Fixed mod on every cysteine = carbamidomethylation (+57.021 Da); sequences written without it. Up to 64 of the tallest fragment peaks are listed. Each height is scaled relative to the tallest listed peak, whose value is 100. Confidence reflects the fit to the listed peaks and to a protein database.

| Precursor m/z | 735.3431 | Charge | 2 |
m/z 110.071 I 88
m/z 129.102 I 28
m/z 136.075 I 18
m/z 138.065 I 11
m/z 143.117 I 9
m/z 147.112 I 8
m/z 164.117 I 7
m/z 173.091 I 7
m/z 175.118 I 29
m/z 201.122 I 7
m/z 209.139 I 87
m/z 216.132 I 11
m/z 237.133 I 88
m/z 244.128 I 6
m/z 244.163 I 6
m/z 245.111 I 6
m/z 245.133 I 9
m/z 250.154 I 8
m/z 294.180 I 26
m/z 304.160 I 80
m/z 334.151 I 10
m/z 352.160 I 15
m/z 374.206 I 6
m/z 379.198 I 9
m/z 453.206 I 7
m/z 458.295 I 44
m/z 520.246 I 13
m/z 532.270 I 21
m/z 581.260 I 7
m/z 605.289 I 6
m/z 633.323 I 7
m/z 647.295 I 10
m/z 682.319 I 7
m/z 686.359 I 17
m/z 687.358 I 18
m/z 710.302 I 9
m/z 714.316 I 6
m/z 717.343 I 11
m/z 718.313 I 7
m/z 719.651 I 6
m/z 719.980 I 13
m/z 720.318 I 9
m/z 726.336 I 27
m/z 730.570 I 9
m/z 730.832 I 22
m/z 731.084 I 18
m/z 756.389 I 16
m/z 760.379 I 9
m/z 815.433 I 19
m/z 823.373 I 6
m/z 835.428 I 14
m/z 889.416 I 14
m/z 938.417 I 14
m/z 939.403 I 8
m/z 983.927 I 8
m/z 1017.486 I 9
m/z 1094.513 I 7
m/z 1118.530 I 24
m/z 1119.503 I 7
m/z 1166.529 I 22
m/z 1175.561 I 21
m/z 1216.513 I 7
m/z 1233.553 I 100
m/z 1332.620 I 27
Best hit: HVDTQEIDLDER [99%]
PTMs: none | Calculated mass: 1468.6794 Da | Intensity explained: 58% | Bonds covered: 10 of 11 | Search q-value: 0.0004 | Precursor neutral mass: 1468.672 Da
Peak labels:
1233.55  y10+
110.07  immonium H
237.13  b2+
209.14  a2+
304.16  y2+
175.12  y1+
1332.62  y11+
726.34  p-H2O++
1118.53  y9+
1166.53  b10+
532.27  y4+
352.16  b3+
889.42  y7+
938.42  b8+
647.30  y5+
334.15  b3-H2O+
1017.49  y8+
760.38  y6+
710.30  b6+
581.26  b5+
453.21  b4+

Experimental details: Recorded for this sample: organism: Synechococcus; treatment: cyanophage infection. Proteins were digested with trypsin. Spectra were recorded on Q Exactive using HCD fragmentation.